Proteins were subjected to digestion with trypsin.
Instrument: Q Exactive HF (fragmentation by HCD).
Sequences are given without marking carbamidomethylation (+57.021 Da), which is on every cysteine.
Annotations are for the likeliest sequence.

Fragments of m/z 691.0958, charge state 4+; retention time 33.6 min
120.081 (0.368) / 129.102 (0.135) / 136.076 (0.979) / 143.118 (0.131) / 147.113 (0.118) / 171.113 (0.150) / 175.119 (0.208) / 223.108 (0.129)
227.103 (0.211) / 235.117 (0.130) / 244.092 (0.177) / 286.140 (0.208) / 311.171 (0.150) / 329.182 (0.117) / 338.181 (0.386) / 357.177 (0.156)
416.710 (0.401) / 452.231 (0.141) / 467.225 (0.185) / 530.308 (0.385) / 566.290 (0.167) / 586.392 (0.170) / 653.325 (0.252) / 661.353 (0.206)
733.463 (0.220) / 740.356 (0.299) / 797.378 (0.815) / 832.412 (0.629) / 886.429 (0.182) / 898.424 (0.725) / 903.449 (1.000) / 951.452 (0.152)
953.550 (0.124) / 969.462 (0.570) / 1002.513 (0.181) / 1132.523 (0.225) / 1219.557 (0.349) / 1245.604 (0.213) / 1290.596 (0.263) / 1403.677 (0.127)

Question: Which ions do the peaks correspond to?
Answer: 175.119 = y1 +R; 338.181 = y2 +Y; 467.225 = y3 +E; 566.290 = y4 +V; 653.325 = y5 +S; 740.356 = y6 +S; 797.378 = y7 +G; 898.424 = y8 +T; 969.462 = y9 +A; 1132.523 = y10 +Y; 1219.557 = y11 +S; 1290.596 = y12 +A; 1403.677 = y13 +L; 235.117 = b2 +HP; 530.308 = b5 +PVV; 661.353 = b6 +M; 832.412 = b8 +NG; 416.710 = b8^2; 903.449 = b9 +A; 452.231 = b9^2; 1002.513 = b10 +V; 1245.604 = b13 +ADG; 951.452 = y9-H2O; 886.429 = b9-NH3; 143.118 = int. AV-CO; 171.113 = int. AV; 244.092 = int. ADG; 286.140 = int. VAD; 357.177 = int. AVAD; 136.076 = imm. Y

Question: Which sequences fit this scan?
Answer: HPPVVMNGAVADGILASYATGSSVEYR
Estimated probability: 99%

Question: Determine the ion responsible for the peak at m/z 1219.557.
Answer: m/z 1219.557 corresponds to y11, i.e. the last 11 residues (SYATGSSVEYR), charge 1+.